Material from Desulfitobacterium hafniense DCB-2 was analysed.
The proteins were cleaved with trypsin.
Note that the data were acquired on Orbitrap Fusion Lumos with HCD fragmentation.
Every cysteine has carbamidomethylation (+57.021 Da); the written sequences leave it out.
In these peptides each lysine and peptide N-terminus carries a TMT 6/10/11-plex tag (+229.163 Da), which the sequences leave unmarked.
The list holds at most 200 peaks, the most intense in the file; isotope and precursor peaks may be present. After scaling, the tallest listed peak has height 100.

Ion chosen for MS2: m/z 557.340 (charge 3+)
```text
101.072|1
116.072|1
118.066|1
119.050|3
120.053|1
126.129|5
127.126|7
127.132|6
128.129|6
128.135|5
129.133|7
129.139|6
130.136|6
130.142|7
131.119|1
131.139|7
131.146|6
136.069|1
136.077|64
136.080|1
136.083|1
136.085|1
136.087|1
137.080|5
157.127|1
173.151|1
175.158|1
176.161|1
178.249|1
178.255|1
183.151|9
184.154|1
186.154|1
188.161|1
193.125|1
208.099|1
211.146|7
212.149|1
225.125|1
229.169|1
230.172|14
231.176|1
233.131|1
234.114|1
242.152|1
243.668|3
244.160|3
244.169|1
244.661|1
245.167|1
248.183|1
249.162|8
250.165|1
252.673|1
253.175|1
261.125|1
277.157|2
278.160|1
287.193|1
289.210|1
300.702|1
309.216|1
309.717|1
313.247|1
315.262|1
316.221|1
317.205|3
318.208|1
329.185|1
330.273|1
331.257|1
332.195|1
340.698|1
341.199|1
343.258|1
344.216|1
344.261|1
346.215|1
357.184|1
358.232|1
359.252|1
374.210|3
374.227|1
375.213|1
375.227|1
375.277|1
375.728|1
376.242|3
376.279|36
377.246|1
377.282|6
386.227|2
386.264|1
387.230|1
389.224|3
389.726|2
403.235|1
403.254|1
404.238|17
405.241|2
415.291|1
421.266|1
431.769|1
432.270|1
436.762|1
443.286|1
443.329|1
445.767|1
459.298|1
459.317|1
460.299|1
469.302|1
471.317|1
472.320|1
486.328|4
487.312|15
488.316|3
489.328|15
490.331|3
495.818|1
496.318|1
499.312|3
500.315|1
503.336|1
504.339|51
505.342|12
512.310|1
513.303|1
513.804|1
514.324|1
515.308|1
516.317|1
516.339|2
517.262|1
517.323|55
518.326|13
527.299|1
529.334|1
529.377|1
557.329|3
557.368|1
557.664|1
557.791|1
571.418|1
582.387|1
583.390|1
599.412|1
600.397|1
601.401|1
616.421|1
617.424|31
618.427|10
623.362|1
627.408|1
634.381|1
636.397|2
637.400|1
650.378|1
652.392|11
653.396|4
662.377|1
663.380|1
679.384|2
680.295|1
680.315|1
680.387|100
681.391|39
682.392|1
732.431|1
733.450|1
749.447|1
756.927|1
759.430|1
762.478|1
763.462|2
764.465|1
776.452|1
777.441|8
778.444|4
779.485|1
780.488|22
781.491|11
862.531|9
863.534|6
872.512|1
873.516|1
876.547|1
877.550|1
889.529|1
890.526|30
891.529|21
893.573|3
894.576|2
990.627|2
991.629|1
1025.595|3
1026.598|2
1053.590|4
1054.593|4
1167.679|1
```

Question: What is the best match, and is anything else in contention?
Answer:
1. SSIYPLYLQK [99%]

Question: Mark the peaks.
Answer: 101.072 [Q immonium]; 126.129 [reporter ion]; 127.126 [reporter ion]; 127.132 [reporter ion]; 128.129 [reporter ion]; 128.135 [reporter ion]; 129.133 [reporter ion]; 129.139 [reporter ion]; 130.136 [reporter ion]; 130.142 [reporter ion]; 131.139 [reporter ion]; 131.146 [reporter ion]; 136.077 [Y immonium]; 183.151 [internal PL-CO]; 184.154 [internal PL-CO isotope]; 211.146 [internal PL]; 212.149 [internal PL isotope]; 230.172 [intact tag]; 231.176 [intact tag isotope]; 233.131 [internal YP-CO]; 242.152 [internal LQ]; 244.160 [y2-NH3++]; 244.661 [y2-NH3++ isotope]; 249.162 [internal IY-CO]; 250.165 [internal IY-CO isotope]; 252.673 [y2++]; 253.175 [y2++ isotope]; 261.125 [internal YP]; 277.157 [internal IY]; 278.160 [internal IY isotope]; 289.210 [a1]; 300.702 [y3-NH3++]; 309.216 [y3++]; 309.717 [y3++ isotope]; 317.205 [b1]; 318.208 [b1 isotope]; 359.252 [y1-NH3]; 374.210 [internal IYP]; 375.213 [internal IYP isotope]; 376.242 [a2]; 376.279 [y1]; 377.246 [a2 isotope]; 377.282 [y1 isotope]; 386.227 [b2-H2O]; 387.230 [b2-H2O isotope]; 404.238 [b2]; 405.241 [b2 isotope]; 486.328 [y2-H2O]; 487.312 [y2-NH3]; 488.316 [y2-NH3 isotope]; 489.328 [a3]; 490.331 [a3 isotope]; 495.818 [y6++]; 496.318 [y6++ isotope]; 499.312 [b3-H2O]; 500.315 [b3-H2O isotope]; 504.339 [y2]; 505.342 [y2 isotope]; 517.323 [b3]; 518.326 [b3 isotope]; 599.412 [y3-H2O]; 600.397 [y3-NH3]; 601.401 [y3-NH3 isotope]; 617.424 [y3]; 618.427 [y3 isotope]; 652.392 [a4]; 653.396 [a4 isotope]; 662.377 [b4-H2O]; 663.380 [b4-H2O isotope]; 680.387 [b4]; 681.391 [b4 isotope]; 682.392 [b4 2nd isotope]; 749.447 [a5]; 759.430 [b5-H2O]; 762.478 [y4-H2O]; 763.462 [y4-NH3]; 764.465 [y4-NH3 isotope]; 777.441 [b5]; 778.444 [b5 isotope]; 780.488 [y4]; 781.491 [y4 isotope]; 862.531 [a6]; 863.534 [a6 isotope]; 872.512 [b6-H2O]; 873.516 [b6-H2O isotope]; 876.547 [y5-NH3]; 877.550 [y5-NH3 isotope]; 890.526 [b6]; 891.529 [b6 isotope]; 893.573 [y5]; 894.576 [y5 isotope]; 990.627 [y6]; 991.629 [y6 isotope]; 1025.595 [a7]; 1026.598 [a7 isotope]; 1053.590 [b7]; 1054.593 [b7 isotope]

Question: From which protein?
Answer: DUF2200 domain-containing protein (Dhaf_2891, B8FYJ1), residues 12 to 21.